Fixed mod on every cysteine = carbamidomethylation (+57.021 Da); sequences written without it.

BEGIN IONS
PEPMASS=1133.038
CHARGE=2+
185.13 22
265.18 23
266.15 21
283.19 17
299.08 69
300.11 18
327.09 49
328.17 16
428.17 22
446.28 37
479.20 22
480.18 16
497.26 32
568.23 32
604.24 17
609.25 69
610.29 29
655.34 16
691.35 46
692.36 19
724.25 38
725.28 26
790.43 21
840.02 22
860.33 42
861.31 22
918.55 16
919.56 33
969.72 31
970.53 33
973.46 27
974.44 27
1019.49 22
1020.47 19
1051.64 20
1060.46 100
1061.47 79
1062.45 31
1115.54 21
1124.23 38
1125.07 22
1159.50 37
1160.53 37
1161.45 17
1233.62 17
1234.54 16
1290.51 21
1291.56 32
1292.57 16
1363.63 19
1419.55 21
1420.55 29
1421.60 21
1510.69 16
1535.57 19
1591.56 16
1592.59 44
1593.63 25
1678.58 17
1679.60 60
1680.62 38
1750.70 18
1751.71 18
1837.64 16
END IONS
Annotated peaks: y2 (283.19) | y3 (446.28) | y5 (604.24) | y6 (691.35) | y7 (790.43) | y8 (918.55) | y9 (1019.49) | y11 (1233.62) | b4 (497.26) | b5 (568.23) | b6 (655.34) | y2-H2O (265.18) | y3-H2O (428.17) | b4-H2O (479.20) | prec-H2O++ (1124.23) | y6 isotope (692.36) | y11 isotope (1234.54)
Peptide call: MDK(+8.01)NASTFEDVTQVSSAYQK(+8.01)
Est. probability: 99%
Modified residues: a heavy SILAC label on K3 and a heavy SILAC label on K20; Explained intensity: 22%; Bonds covered: 11 of 19; From protein: Src substrate cortactin (CTTN, Q14247); Location: 317-336; Organism: Homo sapiens; Precursor neutral mass: 2264.061 Da; Residues the ladder does not order: M1-N4, T7-E9, D10-V11, S16-A17, Q19-K20

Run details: Sample from Homo sapiens. Instrument: Orbitrap Fusion. The fragment scans are low resolution (about ±0.5 m/z).